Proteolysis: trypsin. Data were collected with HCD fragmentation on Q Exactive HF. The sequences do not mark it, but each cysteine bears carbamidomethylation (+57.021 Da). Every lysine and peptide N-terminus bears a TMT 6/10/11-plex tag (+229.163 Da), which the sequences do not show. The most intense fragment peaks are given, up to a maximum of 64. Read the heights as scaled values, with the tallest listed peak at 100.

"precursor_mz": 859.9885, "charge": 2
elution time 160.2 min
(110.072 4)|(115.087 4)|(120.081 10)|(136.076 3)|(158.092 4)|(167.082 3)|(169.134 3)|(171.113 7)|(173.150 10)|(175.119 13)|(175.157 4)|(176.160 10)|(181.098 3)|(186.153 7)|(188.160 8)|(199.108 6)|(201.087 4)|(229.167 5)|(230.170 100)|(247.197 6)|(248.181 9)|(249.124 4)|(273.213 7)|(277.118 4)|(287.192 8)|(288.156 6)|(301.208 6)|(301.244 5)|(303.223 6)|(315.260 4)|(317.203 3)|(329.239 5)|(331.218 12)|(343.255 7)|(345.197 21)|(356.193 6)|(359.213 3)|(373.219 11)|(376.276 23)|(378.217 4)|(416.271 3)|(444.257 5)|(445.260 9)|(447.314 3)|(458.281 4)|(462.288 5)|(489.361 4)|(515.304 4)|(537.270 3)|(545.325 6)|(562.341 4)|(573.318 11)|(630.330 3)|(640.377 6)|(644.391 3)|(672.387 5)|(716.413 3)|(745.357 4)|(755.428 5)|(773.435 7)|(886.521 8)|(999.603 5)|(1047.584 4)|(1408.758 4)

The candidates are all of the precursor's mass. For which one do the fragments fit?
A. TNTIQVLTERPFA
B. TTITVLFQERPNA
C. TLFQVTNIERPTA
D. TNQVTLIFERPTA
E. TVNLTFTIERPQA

Option D, TNQVTLIFERPTA. Counting the matched b and y ions gives 4 for A, 1 for B, 4 for C, 11 for D and 1 for E.

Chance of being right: 99%
Peaks accounted for: 120.08 (imm(F)); 230.17 (intact tag); 288.16 (y3); 303.22 (a1); 331.22 (b1); 444.26 (y4); 445.26 (b2); 545.33 (a3); 573.32 (b3); 644.39 (a4); 672.39 (b4); 716.41 (b10^2+); 755.43 (b5-H2O); 773.44 (b5); 886.52 (b6); 999.60 (b7); 1047.58 (y9)